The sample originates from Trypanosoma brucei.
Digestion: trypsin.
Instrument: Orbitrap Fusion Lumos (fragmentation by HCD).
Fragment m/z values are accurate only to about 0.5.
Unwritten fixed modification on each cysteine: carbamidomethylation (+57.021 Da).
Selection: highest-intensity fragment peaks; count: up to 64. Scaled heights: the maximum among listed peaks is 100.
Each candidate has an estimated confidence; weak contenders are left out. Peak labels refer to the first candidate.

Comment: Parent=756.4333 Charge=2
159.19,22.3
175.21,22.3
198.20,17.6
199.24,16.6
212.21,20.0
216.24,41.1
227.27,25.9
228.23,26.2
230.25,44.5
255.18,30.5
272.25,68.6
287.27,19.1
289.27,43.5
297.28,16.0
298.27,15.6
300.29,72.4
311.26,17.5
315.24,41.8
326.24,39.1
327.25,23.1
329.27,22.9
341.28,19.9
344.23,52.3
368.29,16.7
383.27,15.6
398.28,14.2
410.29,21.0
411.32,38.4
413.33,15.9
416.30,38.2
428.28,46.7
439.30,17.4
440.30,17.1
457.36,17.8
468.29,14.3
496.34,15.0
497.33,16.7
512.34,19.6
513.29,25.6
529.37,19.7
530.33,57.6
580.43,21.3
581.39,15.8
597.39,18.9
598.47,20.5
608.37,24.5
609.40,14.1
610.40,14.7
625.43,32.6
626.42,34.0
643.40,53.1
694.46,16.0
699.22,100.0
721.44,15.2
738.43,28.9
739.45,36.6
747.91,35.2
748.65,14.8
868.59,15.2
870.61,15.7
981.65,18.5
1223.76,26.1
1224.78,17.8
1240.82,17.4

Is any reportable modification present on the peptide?
Nope.

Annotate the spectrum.
175.21 = y1, 289.27 = y2, 870.61 = y7, 1240.82 = y10, 699.22 = y11^2, 272.25 = b2, 513.29 = b4, 868.59 = b7, 981.65 = b8, 1223.76 = b10, 255.18 = b2-NH3, 368.29 = b3-NH3, 496.34 = b4-NH3, 625.43 = b5-NH3, 738.43 = b6-NH3, 747.91 = parent-H2O^2, 1224.78 = b10 iso1

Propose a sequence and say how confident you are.
DRLQELLILENR (firm, 99%)

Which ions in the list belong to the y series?
y1, y2, y7, y10 and y11.

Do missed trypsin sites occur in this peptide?
The number of missed sites is 1: after R2.